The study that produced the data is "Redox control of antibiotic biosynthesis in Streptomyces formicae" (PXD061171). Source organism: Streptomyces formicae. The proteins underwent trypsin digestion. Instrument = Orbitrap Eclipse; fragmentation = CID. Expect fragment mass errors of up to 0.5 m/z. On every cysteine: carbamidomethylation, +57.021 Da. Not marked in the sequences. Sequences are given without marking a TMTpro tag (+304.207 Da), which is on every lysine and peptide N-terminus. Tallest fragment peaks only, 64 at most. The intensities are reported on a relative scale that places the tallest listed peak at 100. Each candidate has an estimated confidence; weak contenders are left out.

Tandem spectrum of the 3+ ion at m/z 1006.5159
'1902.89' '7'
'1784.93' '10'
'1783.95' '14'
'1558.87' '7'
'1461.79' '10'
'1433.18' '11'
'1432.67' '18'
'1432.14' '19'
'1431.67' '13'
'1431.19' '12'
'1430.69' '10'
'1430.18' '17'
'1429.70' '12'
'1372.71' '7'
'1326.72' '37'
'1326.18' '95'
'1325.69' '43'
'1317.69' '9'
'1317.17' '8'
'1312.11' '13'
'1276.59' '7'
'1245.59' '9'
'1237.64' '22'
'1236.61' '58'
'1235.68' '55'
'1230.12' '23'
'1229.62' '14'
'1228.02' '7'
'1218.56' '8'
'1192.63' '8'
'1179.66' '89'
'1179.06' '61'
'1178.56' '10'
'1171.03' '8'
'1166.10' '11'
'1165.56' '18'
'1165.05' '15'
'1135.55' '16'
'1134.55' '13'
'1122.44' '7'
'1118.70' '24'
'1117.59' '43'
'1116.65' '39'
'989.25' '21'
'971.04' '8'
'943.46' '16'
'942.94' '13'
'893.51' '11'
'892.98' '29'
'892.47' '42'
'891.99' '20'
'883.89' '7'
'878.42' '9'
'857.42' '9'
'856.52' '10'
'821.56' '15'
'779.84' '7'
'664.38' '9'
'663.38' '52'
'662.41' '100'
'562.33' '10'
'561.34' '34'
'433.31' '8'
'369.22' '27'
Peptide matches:
* QQPYGQQTPQGQQQPYGHPPVPPR (0.99)
Mods: only the fixed ones; Chemical formula: C128[13C]7H202N38[15N]2O39; Precursor error: +1.0 ppm; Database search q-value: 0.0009; Neutral mass: 3016.526 Da; Order taken from the database: P3-Y4, G5-Q7, P9-Q10, G11-Q12, P15-Y16, G17-H18, P19-V21, P22-R24
Peaks accounted for: y3 +PPR 369.22; y6 +PPV 662.41; y8 +GH 856.52; y10 +PY 1116.65; y12 +QQ 1372.71; y14++ +GQ 779.84; y16++ +PQ 891.99; b1 +Q 433.31; b2 +Q 561.34; b4 +PY 821.56; b7 +GQQ 1134.55; b8 +T 1235.68; b18++ 1179.06; b7-NH3 1117.59; b5 or b13-H2O++ 878.42; b2 isotope 562.33; y6 isotope 663.38; b7-NH3 isotope 1118.70